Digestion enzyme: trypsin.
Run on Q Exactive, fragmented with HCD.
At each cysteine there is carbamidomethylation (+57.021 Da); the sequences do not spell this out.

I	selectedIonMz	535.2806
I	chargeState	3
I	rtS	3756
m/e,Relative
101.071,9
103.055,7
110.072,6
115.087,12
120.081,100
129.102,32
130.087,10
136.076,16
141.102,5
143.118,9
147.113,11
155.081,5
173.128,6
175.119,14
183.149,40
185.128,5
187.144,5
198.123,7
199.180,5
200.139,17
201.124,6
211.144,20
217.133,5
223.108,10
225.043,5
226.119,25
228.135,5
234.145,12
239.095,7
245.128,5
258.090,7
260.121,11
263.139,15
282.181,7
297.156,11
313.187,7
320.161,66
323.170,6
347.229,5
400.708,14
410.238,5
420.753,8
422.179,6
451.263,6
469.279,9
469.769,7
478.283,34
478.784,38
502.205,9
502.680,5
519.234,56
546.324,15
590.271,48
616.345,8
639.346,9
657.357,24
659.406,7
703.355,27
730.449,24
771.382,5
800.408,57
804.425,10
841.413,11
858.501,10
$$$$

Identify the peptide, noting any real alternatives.
STKGPSVFPLAPCSR
Est. probability: 99%

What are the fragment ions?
[(175.12, "y_1"), (422.18, "y_3"), (519.23, "y_4"), (260.12, "y_4++"), (590.27, "y_5"), (703.36, "y_6"), (800.41, "y_7"), (400.71, "y_7++"), (657.36, "b_7"), (804.43, "b_8"), (502.21, "y_4-NH3"), (639.35, "b_7-H2O"), (282.18, "int. PLA"), (120.08, "imm F")]

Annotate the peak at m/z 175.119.
m/z 175.119 is labelled y_1, which refers to the last residue (R), charge 1+.

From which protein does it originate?
Immunoglobulin heavy constant gamma 2 (IGHG2, P01859, Homo sapiens), residues 2 to 16 (not unique: other genes encoding it, 2).